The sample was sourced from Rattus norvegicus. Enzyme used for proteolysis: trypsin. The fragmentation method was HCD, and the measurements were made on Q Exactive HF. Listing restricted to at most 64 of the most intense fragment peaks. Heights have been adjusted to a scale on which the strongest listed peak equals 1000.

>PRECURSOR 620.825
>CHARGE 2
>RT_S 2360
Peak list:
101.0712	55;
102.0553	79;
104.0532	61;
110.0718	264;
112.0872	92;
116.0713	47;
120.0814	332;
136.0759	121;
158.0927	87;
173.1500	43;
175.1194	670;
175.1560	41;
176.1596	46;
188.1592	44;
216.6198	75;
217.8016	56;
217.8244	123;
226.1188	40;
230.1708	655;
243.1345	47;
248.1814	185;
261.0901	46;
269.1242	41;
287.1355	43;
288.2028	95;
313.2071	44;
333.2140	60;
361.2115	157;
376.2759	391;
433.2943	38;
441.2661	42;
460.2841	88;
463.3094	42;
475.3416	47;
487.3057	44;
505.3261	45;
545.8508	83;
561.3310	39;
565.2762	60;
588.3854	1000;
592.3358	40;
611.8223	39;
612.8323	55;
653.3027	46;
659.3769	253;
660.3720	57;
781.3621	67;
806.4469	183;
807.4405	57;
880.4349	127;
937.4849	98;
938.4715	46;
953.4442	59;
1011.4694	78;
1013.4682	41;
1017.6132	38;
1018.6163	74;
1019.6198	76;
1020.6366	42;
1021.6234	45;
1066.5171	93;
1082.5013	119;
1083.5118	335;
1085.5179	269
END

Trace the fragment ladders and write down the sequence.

The precursor, m/z 620.825 with charge state 2+, has neutral mass 1239.635 Da.

y series, read from the C-terminus, beginning at water plus a proton (19.018):
y1 175.1194: +156.1016 = R
y(n) 653.3027: +478.1833 = a gap of unknown composition
y(n) 781.3621: +128.0594 = Q
y(n) 880.4349: +99.0728 = V
Delta (MH+ - last y): 360.21 = M with the terminal +229.16

Reading the b ions from the N-terminus, with a proton (1.007) as the start:
b1 361.2115: +360.2042 = M with the terminal +229.16
b2 460.2841: +99.0726 = V
b4 659.3769: +199.0928 = possibly A + Q (order not shown)
b5 806.4469: +147.0700 = F
b6 937.4849: +131.0380 = M
b7 1066.5171: +129.0322 = E
How far from the last b ion to MH+ minus water? 156.12 = R

Between the cleavages of b 659.3769 and y 653.3027, by the precursor mass: 71.03 = A

The peptide [TMT6plex]-MVQAFMER is the match, with a theoretical mass of 1239.631 Da.

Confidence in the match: very high
Peak identities: 175.1194 (y1), 653.3027 (y5), 781.3621 (y6), 880.4349 (y7), 361.2115 (b1), 460.2841 (b2), 659.3769 (b4), 806.4469 (b5), 937.4849 (b6), 1066.5171 (b7), 158.0927 (y1-NH3), 287.1355 (y2-NH3), 333.2140 (a1), 611.8223 (p-H2O++), 101.0712 (immonium Q), 102.0553 (immonium E), 104.0532 (immonium M), 112.0872 (immonium R-NH3), 120.0814 (immonium F), 230.1708 (whole tag)